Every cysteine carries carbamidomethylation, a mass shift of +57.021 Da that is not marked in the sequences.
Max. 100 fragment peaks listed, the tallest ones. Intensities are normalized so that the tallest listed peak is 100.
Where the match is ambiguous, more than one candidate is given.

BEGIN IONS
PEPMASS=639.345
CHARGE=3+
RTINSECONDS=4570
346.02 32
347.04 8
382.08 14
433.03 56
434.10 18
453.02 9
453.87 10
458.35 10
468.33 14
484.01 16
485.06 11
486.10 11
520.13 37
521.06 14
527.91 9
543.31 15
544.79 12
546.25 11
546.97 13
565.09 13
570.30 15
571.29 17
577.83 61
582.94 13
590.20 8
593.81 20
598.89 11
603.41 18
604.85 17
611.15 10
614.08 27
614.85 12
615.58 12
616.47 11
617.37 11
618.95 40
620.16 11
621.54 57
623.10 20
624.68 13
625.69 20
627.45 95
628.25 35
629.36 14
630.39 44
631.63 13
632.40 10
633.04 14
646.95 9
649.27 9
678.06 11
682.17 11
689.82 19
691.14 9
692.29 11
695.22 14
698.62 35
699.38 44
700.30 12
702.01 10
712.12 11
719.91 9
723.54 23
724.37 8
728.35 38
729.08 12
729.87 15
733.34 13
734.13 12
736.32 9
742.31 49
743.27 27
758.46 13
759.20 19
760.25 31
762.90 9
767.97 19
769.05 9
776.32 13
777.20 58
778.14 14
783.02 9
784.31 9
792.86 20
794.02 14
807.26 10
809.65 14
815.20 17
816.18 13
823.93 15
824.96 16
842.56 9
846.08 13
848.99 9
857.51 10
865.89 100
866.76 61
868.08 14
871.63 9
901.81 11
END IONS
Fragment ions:
mz,ion
865.89,y19(2+)
777.20,y8
433.03,y4
742.31,b17(2+)
699.38,b16(2+)
520.13,y5
346.02,y3
434.10,y4 13C
570.30,b13(2+)
382.08,b4-18
778.14,y8 13C
521.06,y5 13C
695.22,b8-17 or y15(2+)
649.27,b15(2+)
Leading candidate: NATIAGALSGAIVSAVSSGNR
Estimated probability: 99%
Alternatives: n/a
Formula: C79H138N26O29
Calculated mass: 1915.0123 Da
Explained intensity: 24%
Bond coverage: 6 of 20
Residues the ladder does not order: N1-A2, T3-V13, S14-A15, G19-R21

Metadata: The sample was digested using trypsin. Which fragmentation method? CID. Fragment m/z values are accurate only to about 0.5.